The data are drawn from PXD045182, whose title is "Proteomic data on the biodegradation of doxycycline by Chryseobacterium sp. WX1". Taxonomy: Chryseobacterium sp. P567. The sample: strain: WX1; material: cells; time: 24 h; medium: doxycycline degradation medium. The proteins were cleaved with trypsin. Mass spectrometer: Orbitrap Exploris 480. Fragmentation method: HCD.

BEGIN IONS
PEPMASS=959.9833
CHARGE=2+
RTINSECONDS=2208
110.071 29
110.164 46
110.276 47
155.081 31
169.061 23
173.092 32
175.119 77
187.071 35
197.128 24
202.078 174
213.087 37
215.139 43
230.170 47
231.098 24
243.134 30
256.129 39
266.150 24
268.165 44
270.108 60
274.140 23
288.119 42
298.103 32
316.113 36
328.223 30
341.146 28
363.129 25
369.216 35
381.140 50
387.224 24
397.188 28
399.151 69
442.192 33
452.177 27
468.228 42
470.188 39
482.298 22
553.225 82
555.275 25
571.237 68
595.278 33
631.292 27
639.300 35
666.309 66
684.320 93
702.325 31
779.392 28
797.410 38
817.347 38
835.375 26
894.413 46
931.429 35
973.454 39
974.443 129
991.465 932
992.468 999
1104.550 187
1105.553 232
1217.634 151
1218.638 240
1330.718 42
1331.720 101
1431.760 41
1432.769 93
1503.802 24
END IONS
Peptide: EGETATLLIPPAMAYGER
Chance of being right: 0.99
PTMs: none | Precursor error: +0.7 ppm | Bond coverage: 10 of 17 | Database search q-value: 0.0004 | Precursor neutral mass: 1917.952 Da
What each peak is: 155.081: internal TA-H2O, 169.061: b2-H2O, 173.092: internal TA, 175.119: y1, 187.071: b2, 197.128: internal TL-H2O, 213.087: internal ET-H2O, 215.139: internal TL, 231.098: internal ET, 256.129: internal TAT-H2O, 266.150: internal PPA, 274.140: internal TAT, 288.119: a3, 298.103: b3-H2O, 316.113: b3, 328.223: internal TLL, 387.224: internal TATL, 397.188: internal PPAM, 399.151: b4-H2O, 468.228: internal PPAMA, 470.188: b5-H2O, 571.237: b6-H2O, 595.278: y5, 631.292: internal PPAMAY, 684.320: b7-H2O, 702.325: b7, 797.410: b8-H2O, 894.413: y8, 973.454: y9-H2O, 974.443: y9-NH3, 991.465: y9, 992.468: y9 M+1, 1104.550: y10, 1105.553: y10 M+1, 1217.634: y11, 1330.718: y12, 1431.760: y13